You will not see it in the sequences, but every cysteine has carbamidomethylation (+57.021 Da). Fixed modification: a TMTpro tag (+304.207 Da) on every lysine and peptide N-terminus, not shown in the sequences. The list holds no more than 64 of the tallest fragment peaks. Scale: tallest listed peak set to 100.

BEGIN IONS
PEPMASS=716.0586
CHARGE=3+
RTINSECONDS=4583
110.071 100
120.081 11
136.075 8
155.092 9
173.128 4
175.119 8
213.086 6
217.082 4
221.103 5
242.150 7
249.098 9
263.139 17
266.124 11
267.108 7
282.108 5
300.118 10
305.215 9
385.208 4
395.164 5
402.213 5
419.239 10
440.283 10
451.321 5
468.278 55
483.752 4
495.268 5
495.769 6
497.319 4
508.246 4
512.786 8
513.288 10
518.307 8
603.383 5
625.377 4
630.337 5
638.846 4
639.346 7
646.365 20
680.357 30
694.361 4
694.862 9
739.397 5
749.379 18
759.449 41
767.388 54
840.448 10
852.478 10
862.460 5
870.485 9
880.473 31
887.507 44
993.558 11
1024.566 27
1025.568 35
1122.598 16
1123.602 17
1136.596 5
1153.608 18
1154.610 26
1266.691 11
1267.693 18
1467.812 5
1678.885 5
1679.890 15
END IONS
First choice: YPDSILEHQIQVRPF
Probability: 99%
Next best: none close
Calculated monoisotopic mass: 2145.1543 Da; Error: -0.2 ppm; Explained intensity: 78%; Bond coverage: 12 of 14; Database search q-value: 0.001; Protein match: DNA replication licensing factor MCM4 (MCM4, P33991); Taxon: Homo sapiens; Peptide ends: one end was not made by the enzyme; Residues whose order the peaks leave open: P2-D3, P14-F15
Annotation: 110.071: Imm-H, 120.081: Imm-F, 136.075: Imm-Y, 213.086: PD internal, 242.150: QI internal, 249.098: EH-H2O internal, 263.139: y2, 266.124: HQ internal, 267.108: EH internal, 282.108: PDS-H2O internal, 300.118: PDS internal, 305.215: cleaved tag, 395.164: EHQ internal, 402.213: y3-NH3, 419.239: y3, 440.283: a1, 468.278: b1, 497.319: IQVR internal, 512.786: y8++, 513.288: y8++ isotope, 518.307: y4, 630.337: b8++, 646.365: y5, 680.357: b3, 694.361: b9++, 739.397: a4, 749.379: b4-H2O, 759.449: y6, 767.388: b4, 852.478: a5, 862.460: b5-H2O, 870.485: y7-NH3, 880.473: b5, 887.507: y7, 993.558: b6, 1024.566: y8, 1122.598: b7, 1123.602: b7 isotope, 1153.608: y9, 1266.691: y10, 1678.885: y14

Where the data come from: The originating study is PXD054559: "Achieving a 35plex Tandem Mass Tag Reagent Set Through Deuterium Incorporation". Sampled organism(s): Homo sapiens. The proteins underwent trypsin digestion. Fragmentation technique: HCD.